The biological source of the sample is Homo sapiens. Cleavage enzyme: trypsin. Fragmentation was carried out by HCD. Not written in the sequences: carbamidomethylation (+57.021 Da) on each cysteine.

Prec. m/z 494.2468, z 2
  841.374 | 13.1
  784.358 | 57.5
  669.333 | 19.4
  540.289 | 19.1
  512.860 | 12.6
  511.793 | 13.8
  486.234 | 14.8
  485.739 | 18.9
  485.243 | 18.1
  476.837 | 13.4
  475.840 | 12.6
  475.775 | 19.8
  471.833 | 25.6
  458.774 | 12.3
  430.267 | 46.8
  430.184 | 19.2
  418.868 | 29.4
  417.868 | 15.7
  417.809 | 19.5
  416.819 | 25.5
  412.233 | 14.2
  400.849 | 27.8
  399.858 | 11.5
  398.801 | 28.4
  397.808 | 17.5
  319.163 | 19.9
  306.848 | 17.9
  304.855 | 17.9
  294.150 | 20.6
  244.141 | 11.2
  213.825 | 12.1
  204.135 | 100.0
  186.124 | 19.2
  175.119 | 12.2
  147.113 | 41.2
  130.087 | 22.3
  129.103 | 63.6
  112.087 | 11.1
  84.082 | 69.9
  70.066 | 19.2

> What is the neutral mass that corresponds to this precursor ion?
Taking the proton mass 1.00728 off the m/z and then multiplying by 2 gives 986.479 Da.

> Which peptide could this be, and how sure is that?
1. RSPAQEDGK (prob. 99%)

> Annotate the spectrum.
204.135 (y2) | 84.082 (immonium K-NH3) | 129.103 (y1-H2O) | 784.358 (b7) | 147.113 (y1) | 130.087 (y1-NH3) | 319.163 (y3) | 669.333 (b6) | 186.124 (y2-H2O) | 70.066 (immonium P) | 540.289 (b5) | 485.739 (parent-NH3++) | 485.243 (parent-H2O++) | 412.233 (b4) | 841.374 (b8) | 244.141 (b2) | 112.087 (immonium R-NH3)

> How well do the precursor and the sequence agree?
With a calculated m/z of 494.2463, the error comes to +0.9 ppm.